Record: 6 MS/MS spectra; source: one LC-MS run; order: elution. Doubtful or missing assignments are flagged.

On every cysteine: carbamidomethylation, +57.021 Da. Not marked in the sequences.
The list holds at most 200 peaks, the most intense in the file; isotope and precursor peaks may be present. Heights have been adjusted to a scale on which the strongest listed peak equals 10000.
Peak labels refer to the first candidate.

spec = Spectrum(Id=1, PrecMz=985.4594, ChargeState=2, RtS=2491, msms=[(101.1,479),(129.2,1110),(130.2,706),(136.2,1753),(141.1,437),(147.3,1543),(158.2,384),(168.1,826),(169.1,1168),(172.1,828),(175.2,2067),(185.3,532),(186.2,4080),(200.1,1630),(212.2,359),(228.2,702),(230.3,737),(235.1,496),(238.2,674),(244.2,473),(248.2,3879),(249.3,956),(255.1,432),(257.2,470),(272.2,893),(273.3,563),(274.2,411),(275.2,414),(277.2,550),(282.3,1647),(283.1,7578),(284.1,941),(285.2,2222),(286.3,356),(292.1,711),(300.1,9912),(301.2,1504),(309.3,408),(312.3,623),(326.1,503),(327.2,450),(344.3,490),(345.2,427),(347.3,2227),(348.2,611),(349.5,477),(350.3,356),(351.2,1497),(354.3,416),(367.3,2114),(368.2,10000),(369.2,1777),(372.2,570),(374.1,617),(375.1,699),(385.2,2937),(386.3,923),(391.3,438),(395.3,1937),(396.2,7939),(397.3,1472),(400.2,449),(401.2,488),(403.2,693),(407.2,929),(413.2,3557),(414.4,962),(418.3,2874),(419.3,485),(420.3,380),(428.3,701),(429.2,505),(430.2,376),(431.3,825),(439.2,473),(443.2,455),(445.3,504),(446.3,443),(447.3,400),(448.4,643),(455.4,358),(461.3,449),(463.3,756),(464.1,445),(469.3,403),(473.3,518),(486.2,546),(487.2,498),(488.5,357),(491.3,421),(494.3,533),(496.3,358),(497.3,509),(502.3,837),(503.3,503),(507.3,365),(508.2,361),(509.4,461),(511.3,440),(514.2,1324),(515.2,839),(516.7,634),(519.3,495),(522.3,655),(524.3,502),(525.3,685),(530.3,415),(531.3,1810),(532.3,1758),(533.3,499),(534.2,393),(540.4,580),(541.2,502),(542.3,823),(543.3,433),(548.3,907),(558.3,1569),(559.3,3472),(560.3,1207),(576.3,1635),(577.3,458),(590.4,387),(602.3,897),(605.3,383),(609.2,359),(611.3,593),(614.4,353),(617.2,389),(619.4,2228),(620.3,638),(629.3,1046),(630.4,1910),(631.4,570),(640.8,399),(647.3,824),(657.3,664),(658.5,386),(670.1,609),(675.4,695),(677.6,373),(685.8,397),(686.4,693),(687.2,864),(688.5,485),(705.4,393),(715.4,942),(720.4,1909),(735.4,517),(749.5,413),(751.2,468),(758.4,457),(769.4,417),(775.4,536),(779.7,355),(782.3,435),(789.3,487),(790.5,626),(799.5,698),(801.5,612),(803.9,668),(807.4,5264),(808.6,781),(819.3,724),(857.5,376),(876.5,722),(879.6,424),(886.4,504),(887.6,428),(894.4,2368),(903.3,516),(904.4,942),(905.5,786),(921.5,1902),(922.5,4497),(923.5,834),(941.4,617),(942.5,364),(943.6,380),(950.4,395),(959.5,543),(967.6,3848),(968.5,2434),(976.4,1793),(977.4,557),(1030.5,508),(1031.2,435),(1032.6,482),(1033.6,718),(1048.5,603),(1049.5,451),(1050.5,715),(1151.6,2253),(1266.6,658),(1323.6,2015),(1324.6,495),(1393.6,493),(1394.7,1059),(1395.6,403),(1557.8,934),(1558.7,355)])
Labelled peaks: 147.3 y1, 248.2 y2, 347.3 y3, 418.3 y4, 532.3 y5, 619.4 y6, 720.4 y7, 807.4 y8, 922.5 y9, 1050.5 y10, 1151.6 y11, 1266.6 y12, 1323.6 y13, 1394.7 y14, 1557.8 y15, 921.5 y18++, 186.2 b2, 300.1 b3, 413.2 b4, 576.3 b5, 647.3 b6, 819.3 b8, 1048.5 b10, 129.2 y1-H2O, 400.2 y4-H2O, 401.2 y4-NH3, 602.3 y6-NH3, 168.1 b2-H2O, 169.1 b2-NH3, 282.3 b3-H2O, 283.1 b3-NH3, 395.3 b4-H2O, 396.2 b4-NH3, 558.3 b5-H2O, 559.3 b5-NH3, 629.3 b6-H2O, 630.4 b6-NH3, 686.4 b7-H2O, 801.5 b8-H2O, 1030.5 b10-H2O, 101.1 a1, 272.2 a3, 385.2 a4, 548.3 a5, 976.4 p-H2O++, 136.2 imm Y, 397.3 b4-NH3 isotope, 414.4 b4 isotope, 419.3 y4 isotope, 533.3 y5 isotope, 560.3 b5-NH3 isotope, 577.3 b5 isotope, 620.3 y6 isotope, 631.4 b6-NH3 isotope, 808.6 y8 isotope, 923.5 y9 isotope, 1049.5 b10 isotope, 1324.6 y13 isotope, 1395.6 y14 isotope, 1558.7 y15 isotope
Ranking:
- QGNIYAGDTQN[+0.9840]STSNAVTK, 95%

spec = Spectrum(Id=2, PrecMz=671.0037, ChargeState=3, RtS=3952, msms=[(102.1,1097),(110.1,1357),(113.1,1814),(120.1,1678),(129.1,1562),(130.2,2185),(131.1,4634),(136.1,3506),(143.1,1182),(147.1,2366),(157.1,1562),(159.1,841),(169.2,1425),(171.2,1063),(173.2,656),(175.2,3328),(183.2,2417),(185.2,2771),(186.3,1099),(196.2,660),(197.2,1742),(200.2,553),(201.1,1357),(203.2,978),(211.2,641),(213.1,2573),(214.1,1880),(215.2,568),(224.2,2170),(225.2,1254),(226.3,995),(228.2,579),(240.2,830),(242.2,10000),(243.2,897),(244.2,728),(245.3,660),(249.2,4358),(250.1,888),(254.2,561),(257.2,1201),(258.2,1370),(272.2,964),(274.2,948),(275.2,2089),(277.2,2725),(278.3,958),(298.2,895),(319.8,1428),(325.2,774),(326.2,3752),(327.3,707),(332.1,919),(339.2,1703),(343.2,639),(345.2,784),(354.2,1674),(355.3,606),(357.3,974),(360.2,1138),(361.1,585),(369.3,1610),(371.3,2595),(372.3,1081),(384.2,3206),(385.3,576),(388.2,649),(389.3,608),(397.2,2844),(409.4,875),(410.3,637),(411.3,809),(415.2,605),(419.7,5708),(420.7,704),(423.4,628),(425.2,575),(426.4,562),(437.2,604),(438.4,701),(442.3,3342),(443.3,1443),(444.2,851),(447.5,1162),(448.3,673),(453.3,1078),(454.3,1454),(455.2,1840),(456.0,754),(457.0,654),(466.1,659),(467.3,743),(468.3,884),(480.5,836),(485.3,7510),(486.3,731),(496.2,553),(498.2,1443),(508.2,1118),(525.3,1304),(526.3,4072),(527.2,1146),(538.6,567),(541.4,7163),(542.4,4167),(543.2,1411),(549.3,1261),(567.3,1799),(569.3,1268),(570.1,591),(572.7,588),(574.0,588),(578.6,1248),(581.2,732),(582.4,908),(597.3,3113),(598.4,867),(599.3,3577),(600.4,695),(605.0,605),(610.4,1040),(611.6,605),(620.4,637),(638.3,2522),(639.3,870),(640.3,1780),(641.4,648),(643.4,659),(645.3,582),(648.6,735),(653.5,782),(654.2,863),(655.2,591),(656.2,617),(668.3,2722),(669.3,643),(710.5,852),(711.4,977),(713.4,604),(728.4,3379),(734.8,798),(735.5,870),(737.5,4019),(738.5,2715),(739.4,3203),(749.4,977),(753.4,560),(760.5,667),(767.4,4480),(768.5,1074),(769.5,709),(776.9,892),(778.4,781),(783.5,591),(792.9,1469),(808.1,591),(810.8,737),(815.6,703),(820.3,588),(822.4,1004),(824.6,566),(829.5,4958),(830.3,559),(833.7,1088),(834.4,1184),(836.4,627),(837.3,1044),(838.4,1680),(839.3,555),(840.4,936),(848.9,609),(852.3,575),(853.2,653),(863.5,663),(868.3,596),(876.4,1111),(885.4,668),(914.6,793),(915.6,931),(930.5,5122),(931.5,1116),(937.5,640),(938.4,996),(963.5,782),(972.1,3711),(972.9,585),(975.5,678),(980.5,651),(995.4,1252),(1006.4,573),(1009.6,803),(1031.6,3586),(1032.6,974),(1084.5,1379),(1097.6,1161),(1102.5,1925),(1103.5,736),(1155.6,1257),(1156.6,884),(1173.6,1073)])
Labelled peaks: 147.1 y1, 275.2 y2, 388.2 y3, 485.3 y4, 599.3 y5, 728.4 y6, 829.5 y7, 930.5 y8, 1031.6 y9, 1102.5 y10, 1173.6 y11, 885.4 y17++, 242.2 b2, 339.2 b3, 567.3 b5, 638.3 b6, 767.4 b7, 838.4 b8, 980.5 b10, 541.4 b11++, 129.1 y1-H2O, 371.3 y3-NH3, 467.3 y4-H2O, 468.3 y4-NH3, 749.4 b7-H2O, 486.3 y4 isotope, 600.4 y5 isotope, 639.3 b6 isotope, 768.5 b7 isotope, 830.3 y7 isotope, 839.3 b8 isotope, 931.5 y8 isotope, 1032.6 y9 isotope, 1103.5 y10 isotope
Ranking:
- [+42.0106]-AQPDLAEAAATTTENPLQK, 65%

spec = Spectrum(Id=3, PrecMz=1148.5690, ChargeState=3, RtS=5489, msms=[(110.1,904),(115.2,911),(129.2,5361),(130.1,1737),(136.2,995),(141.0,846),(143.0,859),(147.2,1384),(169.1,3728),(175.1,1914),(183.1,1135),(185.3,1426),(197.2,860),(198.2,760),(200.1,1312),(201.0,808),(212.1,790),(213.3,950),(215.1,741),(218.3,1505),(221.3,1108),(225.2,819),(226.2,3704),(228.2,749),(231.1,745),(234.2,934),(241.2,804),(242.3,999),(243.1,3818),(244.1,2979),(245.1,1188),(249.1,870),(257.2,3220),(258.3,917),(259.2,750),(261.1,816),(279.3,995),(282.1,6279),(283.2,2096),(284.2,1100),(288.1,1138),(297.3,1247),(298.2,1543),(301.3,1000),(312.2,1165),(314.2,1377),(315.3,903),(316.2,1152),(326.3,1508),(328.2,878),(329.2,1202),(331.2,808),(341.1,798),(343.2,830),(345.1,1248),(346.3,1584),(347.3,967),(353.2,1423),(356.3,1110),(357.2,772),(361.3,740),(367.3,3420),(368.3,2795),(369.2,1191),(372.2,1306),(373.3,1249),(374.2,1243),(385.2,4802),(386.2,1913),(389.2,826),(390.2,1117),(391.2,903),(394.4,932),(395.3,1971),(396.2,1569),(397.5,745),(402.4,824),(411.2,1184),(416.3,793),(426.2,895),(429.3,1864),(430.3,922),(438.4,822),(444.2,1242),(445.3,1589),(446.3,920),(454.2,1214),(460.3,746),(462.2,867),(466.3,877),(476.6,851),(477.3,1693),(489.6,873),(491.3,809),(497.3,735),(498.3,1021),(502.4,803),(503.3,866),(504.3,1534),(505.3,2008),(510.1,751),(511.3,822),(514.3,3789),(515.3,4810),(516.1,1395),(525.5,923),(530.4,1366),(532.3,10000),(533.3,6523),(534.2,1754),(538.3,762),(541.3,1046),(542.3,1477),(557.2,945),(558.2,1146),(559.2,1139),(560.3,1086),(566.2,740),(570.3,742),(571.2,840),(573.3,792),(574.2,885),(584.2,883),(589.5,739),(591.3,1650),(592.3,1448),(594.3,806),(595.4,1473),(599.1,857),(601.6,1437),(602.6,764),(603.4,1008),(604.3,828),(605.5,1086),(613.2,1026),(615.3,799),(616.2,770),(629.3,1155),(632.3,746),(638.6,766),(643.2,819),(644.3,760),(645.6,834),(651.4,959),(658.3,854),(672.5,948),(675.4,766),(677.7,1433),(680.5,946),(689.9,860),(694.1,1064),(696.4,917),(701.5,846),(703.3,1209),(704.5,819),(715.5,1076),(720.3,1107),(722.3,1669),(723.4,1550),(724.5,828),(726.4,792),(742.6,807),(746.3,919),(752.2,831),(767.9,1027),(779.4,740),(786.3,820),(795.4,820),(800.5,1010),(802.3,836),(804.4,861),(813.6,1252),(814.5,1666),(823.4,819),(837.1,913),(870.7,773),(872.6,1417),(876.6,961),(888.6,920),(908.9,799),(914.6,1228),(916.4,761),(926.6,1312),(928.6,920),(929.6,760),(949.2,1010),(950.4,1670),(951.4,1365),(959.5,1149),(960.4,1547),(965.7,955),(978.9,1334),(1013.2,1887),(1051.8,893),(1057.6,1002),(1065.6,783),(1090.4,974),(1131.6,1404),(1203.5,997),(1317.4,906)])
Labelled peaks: 147.2 y1, 346.3 y3, 477.3 y4, 592.3 y5, 950.4 y8, 1065.6 y9, 1013.2 y18++, 143.0 b2, 257.2 b3, 385.2 b4, 532.3 b5, 629.3 b6, 926.6 b9, 328.2 y3-H2O, 329.2 y3-NH3, 804.4 y7-H2O, 514.3 b5-H2O, 515.3 b5-NH3, 795.4 b8-H2O, 129.2 y1-H2O or b3++, 110.1 imm H, 136.2 imm Y, 516.1 b5-NH3 isotope
Ranking:
- AANKFPAIIYGGSEAPIAIELDHDQVMN[+0.9840]MQAK, 60%
- AANKFPAIIYGGSEAPIAIELDHDQ[+0.9840]VMNMQAK, 30%

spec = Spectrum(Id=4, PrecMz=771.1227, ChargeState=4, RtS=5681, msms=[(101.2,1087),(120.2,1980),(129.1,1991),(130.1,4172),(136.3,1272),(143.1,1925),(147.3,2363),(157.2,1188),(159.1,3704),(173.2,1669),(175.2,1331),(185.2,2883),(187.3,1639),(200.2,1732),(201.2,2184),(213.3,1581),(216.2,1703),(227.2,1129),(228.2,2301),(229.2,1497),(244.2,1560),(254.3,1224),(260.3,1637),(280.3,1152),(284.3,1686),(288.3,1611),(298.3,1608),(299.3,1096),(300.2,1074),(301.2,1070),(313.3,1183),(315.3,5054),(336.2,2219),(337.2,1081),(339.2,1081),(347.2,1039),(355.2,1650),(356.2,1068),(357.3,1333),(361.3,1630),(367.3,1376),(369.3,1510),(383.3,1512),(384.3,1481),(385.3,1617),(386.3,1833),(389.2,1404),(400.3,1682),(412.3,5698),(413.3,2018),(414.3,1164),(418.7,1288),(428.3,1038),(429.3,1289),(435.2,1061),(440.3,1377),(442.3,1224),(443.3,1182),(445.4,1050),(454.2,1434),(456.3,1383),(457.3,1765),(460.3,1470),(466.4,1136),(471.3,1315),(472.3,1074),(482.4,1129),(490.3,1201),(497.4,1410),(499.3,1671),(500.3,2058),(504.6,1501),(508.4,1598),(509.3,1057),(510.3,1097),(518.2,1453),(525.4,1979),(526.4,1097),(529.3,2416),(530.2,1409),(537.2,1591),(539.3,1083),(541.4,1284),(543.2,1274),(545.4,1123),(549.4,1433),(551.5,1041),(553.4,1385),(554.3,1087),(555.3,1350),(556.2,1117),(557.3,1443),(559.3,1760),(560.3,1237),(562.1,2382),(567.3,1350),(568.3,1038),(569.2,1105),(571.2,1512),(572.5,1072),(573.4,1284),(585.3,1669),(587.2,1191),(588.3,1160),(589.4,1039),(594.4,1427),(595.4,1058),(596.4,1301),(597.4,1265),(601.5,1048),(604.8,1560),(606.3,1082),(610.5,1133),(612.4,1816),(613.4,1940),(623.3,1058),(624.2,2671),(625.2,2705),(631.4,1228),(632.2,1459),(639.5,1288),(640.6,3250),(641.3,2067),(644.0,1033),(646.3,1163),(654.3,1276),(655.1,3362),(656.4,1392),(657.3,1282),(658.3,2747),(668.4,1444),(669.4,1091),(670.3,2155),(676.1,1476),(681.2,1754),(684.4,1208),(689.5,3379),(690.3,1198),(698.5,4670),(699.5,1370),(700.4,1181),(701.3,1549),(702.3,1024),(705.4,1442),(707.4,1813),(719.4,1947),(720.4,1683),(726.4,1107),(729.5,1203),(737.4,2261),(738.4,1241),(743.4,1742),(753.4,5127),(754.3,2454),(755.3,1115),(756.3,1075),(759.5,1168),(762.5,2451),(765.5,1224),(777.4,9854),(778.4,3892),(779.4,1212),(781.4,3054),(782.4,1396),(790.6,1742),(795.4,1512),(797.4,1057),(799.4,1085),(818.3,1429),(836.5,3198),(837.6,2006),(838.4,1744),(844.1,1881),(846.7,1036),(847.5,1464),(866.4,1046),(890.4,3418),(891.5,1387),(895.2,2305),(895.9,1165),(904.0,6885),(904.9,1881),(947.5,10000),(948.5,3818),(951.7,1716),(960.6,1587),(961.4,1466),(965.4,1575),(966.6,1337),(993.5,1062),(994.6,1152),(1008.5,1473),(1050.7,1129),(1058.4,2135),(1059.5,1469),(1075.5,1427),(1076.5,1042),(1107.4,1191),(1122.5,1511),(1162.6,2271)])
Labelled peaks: -
Ranking: unidentified

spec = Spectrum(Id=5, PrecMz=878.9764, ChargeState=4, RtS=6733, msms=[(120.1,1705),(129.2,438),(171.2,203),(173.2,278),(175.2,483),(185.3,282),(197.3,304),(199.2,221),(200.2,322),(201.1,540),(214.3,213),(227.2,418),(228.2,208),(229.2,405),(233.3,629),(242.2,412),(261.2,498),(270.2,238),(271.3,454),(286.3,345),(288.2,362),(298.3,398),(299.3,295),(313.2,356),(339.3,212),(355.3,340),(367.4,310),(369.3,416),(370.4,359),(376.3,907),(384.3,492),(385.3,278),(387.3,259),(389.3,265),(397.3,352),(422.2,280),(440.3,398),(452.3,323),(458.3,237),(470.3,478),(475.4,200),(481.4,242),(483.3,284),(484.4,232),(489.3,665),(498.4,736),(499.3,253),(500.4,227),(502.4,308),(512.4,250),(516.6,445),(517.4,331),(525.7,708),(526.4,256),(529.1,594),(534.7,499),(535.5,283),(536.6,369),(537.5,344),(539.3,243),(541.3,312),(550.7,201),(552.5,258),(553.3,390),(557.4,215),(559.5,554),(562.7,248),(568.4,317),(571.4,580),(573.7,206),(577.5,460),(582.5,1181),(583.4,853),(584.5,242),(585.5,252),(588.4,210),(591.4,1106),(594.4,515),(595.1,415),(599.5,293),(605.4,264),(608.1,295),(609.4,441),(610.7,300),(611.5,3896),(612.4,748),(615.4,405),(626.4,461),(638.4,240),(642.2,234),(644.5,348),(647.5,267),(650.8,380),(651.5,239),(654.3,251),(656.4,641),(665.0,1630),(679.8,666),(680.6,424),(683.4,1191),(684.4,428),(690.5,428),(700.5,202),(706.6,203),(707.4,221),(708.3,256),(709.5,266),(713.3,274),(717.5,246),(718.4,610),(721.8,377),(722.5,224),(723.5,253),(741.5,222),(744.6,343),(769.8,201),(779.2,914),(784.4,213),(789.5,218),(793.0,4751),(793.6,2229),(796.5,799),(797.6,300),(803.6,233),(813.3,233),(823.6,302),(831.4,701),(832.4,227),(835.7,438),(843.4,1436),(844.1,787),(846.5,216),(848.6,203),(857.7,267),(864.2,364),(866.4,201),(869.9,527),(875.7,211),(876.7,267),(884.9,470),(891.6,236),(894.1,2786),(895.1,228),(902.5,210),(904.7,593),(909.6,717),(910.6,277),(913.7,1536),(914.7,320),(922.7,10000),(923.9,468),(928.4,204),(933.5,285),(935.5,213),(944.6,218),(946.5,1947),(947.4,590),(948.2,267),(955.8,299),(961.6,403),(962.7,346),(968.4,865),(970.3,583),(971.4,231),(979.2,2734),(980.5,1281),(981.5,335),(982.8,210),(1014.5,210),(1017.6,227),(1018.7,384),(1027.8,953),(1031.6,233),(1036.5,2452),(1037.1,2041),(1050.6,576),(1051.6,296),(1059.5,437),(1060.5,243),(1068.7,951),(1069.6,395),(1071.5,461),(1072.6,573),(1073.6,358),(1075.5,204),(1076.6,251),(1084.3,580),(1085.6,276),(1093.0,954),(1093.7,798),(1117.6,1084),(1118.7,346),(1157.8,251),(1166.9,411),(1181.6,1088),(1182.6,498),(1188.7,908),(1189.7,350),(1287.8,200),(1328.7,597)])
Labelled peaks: 175.2 y1, 288.2 y2, 489.3 y4, 626.4 y5, 683.4 y6, 796.5 y7, 909.6 y8, 1117.6 y10, 1188.7 y11, 1287.8 y12, 793.0 y15++, 894.1 y17++, 922.7 y18++, 979.2 y19++, 1036.5 y20++, 1093.0 y21++, 968.4 y28+++, 498.4 b5, 611.5 b6, 1068.7 b11, 1181.6 b12, 591.4 b12++, 1328.7 b13, 665.0 b13++, 779.2 b15++, 913.7 y18-H2O++, 1027.8 y20-H2O++, 120.1 imm F, 499.3 b5 isotope, 612.4 b6 isotope, 684.4 y6 isotope, 797.6 y7 isotope, 910.6 y8 isotope, 1069.6 b11 isotope, 1118.7 y10 isotope, 1182.6 b12 isotope, 1189.7 y11 isotope
Ranking:
- KVAAQIPN[+0.9840]GSTLFIDIGTTPEAVAHALLGHSNLR, 98%

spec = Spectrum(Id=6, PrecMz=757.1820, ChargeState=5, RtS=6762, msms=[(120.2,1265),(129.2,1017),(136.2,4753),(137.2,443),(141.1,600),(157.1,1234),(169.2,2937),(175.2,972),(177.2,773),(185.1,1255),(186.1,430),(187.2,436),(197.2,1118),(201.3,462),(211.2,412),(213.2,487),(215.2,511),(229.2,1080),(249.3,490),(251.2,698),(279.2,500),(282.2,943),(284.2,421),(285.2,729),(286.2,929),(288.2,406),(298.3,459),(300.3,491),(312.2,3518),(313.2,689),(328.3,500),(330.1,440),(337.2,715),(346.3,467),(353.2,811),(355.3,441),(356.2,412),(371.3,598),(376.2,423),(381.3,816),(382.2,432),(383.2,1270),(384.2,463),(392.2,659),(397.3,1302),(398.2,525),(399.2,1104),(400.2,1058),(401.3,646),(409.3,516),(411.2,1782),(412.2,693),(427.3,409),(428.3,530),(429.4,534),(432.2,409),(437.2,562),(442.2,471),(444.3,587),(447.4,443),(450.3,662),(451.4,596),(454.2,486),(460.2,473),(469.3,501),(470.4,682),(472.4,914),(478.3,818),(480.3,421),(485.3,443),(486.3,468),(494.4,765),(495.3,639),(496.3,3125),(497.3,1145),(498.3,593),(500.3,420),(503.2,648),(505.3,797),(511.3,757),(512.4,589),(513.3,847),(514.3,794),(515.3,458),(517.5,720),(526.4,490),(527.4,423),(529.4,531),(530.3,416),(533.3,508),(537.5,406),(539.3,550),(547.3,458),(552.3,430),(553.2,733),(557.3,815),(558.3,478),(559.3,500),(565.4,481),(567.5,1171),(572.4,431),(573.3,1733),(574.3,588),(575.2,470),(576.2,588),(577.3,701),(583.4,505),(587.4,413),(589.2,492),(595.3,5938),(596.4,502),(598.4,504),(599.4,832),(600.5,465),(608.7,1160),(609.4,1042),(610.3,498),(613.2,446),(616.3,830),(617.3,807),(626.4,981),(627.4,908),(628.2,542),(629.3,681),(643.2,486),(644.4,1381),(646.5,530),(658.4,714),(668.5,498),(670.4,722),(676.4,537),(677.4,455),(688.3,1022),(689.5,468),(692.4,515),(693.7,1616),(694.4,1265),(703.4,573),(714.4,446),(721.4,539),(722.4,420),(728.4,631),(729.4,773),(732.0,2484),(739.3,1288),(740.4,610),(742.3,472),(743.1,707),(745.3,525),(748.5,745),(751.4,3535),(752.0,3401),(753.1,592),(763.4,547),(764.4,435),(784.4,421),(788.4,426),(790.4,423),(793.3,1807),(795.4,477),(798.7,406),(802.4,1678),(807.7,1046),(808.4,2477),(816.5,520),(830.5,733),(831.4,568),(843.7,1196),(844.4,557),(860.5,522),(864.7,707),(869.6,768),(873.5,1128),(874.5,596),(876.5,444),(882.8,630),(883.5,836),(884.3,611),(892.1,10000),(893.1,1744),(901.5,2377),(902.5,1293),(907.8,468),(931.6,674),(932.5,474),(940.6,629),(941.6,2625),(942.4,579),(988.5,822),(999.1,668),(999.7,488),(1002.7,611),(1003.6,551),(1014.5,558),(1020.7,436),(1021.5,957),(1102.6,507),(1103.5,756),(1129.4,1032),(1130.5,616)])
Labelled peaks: 175.2 y1, 472.4 y4, 573.3 y5, 688.3 y6, 816.5 y7, 873.5 y8, 988.5 y9, 1103.5 y10, 751.4 y14++, 843.7 y16++, 892.1 y17++, 941.6 y18++, 732.0 y21+++, 793.3 y23+++, 157.1 b2, 285.2 b3, 616.3 b6, 802.4 b8, 901.5 b9, 1014.5 b10, 1129.4 b11, 286.2 y2-H2O, 599.4 b6-NH3, 883.5 b9-H2O, 129.2 a2, 136.2 imm Y, 574.3 y5 isotope, 689.5 y6 isotope, 874.5 y8 isotope, 884.3 b9-H2O isotope, 902.5 b9 isotope, 1130.5 b11 isotope
Ranking:
- GVQAM[+15.9949]LDAVIDYLPSPVDVPAIN[+0.9840]GILDDGKDTPAER, 90%

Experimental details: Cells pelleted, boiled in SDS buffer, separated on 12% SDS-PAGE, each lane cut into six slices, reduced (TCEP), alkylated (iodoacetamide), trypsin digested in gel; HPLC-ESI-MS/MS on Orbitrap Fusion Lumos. Experimental condition: organism: Salmonella enterica serovar Typhimurium; material: cells; medium: M9CA medium with glucose. For digestion, trypsin was used. The mass spectrometer was Orbitrap Fusion Lumos. MS2 resolution: low (0.5 m/z tolerance).